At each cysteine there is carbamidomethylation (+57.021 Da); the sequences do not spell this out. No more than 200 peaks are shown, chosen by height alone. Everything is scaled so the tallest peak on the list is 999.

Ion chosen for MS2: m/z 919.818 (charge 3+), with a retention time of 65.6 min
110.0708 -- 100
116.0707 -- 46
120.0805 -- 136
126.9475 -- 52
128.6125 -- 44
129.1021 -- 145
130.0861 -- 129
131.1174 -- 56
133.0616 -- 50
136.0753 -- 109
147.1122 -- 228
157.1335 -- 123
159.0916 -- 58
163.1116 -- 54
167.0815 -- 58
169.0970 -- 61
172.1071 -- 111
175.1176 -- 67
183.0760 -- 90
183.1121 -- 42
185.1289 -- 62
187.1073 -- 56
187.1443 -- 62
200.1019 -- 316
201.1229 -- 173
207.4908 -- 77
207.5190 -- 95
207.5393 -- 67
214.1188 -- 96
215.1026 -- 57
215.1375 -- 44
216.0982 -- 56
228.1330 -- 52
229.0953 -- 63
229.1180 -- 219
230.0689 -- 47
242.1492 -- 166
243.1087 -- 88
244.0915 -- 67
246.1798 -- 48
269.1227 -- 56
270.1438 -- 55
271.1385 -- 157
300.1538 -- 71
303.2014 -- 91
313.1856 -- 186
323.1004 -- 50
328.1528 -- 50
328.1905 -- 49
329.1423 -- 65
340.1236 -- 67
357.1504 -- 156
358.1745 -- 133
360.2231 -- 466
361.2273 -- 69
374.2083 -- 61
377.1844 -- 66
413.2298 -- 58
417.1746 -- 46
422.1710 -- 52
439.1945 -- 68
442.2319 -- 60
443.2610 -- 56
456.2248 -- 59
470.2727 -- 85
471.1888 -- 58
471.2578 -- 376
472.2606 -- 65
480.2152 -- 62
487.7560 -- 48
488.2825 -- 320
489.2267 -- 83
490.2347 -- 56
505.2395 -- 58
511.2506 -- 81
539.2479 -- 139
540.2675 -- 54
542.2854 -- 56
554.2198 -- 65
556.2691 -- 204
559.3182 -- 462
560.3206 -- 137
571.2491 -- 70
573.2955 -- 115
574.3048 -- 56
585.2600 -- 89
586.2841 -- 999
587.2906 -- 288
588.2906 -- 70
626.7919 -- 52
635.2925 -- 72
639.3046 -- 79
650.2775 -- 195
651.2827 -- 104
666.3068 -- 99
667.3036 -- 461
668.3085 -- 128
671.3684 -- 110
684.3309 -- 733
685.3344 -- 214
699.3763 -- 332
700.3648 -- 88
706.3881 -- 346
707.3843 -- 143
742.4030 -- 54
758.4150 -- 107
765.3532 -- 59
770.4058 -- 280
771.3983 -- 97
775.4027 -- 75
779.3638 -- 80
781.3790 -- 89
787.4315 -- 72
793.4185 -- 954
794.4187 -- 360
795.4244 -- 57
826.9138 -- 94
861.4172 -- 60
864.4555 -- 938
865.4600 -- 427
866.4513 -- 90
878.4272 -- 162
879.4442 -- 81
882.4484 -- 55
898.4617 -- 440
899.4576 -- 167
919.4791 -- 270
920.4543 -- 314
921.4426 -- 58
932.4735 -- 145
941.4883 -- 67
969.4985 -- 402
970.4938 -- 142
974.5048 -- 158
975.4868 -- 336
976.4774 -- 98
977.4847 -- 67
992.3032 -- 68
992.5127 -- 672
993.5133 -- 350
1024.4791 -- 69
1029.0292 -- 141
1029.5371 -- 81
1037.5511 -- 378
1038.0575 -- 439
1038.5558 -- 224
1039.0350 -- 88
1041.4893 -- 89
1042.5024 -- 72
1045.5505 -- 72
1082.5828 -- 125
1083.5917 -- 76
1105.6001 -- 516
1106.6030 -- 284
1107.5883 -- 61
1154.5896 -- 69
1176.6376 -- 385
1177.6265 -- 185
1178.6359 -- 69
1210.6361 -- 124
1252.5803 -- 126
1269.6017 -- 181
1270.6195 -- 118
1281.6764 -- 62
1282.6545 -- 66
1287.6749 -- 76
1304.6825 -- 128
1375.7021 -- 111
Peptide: LDVNNQPPYLDIAQALQASFAQGGVK
Assignment confidence: 99%
Mods: none
Matched intensity: 65%
Bonds covered: 23 of 25
Residues whose order the peaks leave open: L1-D2, I12-A13
Identified fragments: 120.0805 -> imm F | 129.1021 -> y1-H2O | 130.0861 -> y1-NH3 | 136.0753 -> imm Y | 147.1122 -> y1 | 157.1335 -> internal-IA-CO | 172.1071 -> internal-AQ-CO | 185.1289 -> internal-IA | 187.1073 -> internal-DV-CO | 200.1019 -> internal-AQ | 201.1229 -> a2 | 214.1188 -> internal-VN | 215.1026 -> internal-DV | 229.1180 -> b2 | 242.1492 -> internal-LQ | 243.1087 -> internal-NQ | 246.1798 -> y2 | 271.1385 -> internal-AQA | 300.1538 -> internal-DIA | 303.2014 -> y3 | 313.1856 -> internal-IAQ | 328.1905 -> b3 | 329.1423 -> internal-DVN | 357.1504 -> internal-NNQ | 358.1745 -> internal-PPY | 360.2231 -> y4 | 361.2273 -> y4 iso1 | 374.2083 -> internal-PYL | 442.2319 -> b4 | 471.2578 -> y5-NH3 | 472.2606 -> y5-NH3 iso1 | 487.7560 -> y10-H2O²⁺ | 488.2825 -> y5 | 539.2479 -> b5-NH3 | 542.2854 -> y6-NH3 | 556.2691 -> b5 | 559.3182 -> y6 | 560.3206 -> y6 iso1 | 586.2841 -> internal-PPYLD | 587.2906 -> internal-PPYLD iso1 | 588.2906 -> internal-PPYLD iso2 | 667.3036 -> b6-NH3 | 668.3085 -> b6-NH3 iso1 | 684.3309 -> b6 | 685.3344 -> b6 iso1 | 706.3881 -> y7 | 775.4027 -> y8-H2O | 781.3790 -> b7 | 793.4185 -> y8 | 794.4187 -> y8 iso1 | 795.4244 -> y8 iso2 | 861.4172 -> b8-NH3 | 864.4555 -> y9 | 865.4600 -> y9 iso1 | 878.4272 -> b8 | 974.5048 -> y10-H2O | 975.4868 -> y10-NH3 | 992.5127 -> y10 | 993.5133 -> y10 iso1 | 1024.4791 -> b9-NH3 | 1029.0292 -> y20-NH3²⁺ | 1029.5371 -> y20-NH3²⁺ iso1 | 1037.5511 -> y20²⁺ | 1038.0575 -> y20²⁺ iso1 | 1038.5558 -> y20²⁺ iso2 | 1041.4893 -> b9 | 1105.6001 -> y11 | 1106.6030 -> y11 iso1 | 1154.5896 -> b10 | 1176.6376 -> y12 | 1252.5803 -> b11-NH3 | 1269.6017 -> b11 | 1287.6749 -> y13-NH3 | 1304.6825 -> y13

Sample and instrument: Peptides were generated by digestion with trypsin. The peptide ions were fragmented by HCD; the mass spectrometer was Q Exactive.